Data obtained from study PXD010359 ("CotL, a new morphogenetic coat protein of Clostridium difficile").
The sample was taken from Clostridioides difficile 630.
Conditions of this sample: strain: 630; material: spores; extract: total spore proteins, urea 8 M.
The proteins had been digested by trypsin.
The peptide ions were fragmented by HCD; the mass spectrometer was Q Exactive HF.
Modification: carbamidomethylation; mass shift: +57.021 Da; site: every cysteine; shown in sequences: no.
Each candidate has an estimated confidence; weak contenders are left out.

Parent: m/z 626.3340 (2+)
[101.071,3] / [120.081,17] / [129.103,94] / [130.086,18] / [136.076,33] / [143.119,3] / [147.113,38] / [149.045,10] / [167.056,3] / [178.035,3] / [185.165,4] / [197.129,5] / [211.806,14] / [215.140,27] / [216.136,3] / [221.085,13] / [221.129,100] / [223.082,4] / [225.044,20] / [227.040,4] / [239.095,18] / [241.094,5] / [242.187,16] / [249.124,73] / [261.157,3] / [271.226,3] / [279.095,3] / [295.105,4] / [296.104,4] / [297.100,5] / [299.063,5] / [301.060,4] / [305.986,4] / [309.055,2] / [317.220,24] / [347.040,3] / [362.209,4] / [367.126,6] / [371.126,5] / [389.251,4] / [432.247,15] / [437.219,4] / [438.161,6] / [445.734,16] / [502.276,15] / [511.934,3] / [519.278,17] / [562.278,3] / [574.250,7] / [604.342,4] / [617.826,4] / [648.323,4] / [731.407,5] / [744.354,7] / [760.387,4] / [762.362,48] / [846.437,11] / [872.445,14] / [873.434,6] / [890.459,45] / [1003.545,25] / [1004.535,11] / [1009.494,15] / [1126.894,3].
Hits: {"TFIKNESN[Deamidated]GIK": "99%"}
Modifications: deamidation on N8
Molecular formula: C55H90N14O19
Monoisotopic mass: 1250.6507 Da
Bonds covered: 8 of 10
Source protein: UDP-N-acetylmuramoyl-tripeptide--D-alanyl-D-alanine ligase (murF, Q182Y9)
Protein's organism: Clostridioides difficile
Neutral mass: 1250.653 Da
Peak identities:
* 147.11 = y1
* 317.22 = y3
* 432.25 = y4
* 519.28 = y5
* 648.32 = y6
* 762.36 = y7
* 890.46 = y8
* 445.73 = y8²⁺
* 1003.55 = y9
* 502.28 = y9²⁺
* 249.12 = b2
* 362.21 = b3
* 604.34 = b5
* 129.10 = y1-H2O
* 130.09 = y1-NH3
* 242.19 = y2-H2O
* 744.35 = y7-H2O
* 872.45 = y8-H2O
* 873.43 = y8-NH3
* 437.22 = y8-NH3²⁺
* 221.13 = a2
* 617.83 = precursor-NH3²⁺
* 120.08 = immonium F